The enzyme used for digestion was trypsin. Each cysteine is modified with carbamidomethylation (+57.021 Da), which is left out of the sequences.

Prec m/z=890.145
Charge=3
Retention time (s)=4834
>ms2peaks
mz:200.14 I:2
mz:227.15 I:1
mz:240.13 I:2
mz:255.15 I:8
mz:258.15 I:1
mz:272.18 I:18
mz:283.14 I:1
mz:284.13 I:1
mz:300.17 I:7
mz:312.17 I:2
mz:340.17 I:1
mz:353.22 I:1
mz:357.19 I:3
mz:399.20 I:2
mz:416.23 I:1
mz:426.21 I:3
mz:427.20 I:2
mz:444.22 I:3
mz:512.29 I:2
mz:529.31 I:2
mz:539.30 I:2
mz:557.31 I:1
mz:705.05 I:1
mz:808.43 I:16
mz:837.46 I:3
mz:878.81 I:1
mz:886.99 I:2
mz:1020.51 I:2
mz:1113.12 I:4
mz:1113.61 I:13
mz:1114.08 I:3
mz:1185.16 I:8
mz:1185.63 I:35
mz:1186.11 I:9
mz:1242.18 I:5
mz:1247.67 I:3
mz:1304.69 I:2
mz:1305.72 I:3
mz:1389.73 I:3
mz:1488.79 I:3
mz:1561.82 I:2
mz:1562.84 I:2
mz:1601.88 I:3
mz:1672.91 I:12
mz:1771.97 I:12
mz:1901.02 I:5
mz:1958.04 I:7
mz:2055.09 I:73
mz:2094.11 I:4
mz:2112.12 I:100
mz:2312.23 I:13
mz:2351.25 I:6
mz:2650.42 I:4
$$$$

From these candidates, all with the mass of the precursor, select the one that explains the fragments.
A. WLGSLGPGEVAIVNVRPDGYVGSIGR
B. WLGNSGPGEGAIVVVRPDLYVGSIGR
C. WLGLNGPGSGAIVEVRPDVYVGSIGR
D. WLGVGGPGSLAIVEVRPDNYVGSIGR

Answer: A
Matching b and y ions: 17 for A, 4 for B, 4 for C and 5 for D.

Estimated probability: 99%
Annotated peaks: internal LGS-H2O (240.13); internal LGS (258.15); a2 (272.18); internal PGE (284.13); b2 (300.17); b3 (357.19); a4 (416.23); b4-H2O (426.21); b4 (444.22); a5 (529.31); b5-H2O (539.30); b5 (557.31); y8 (808.43); y10 (1020.51); b25^2 (1247.67); y13 (1389.73); y14 (1488.79); y15 (1601.88); y16 (1672.91); y17 (1771.97); y18 (1901.02); y19 (1958.04); y20 (2055.09); y21-H2O (2094.11); y21 (2112.12); y23 (2312.23); y24-H2O (2351.25)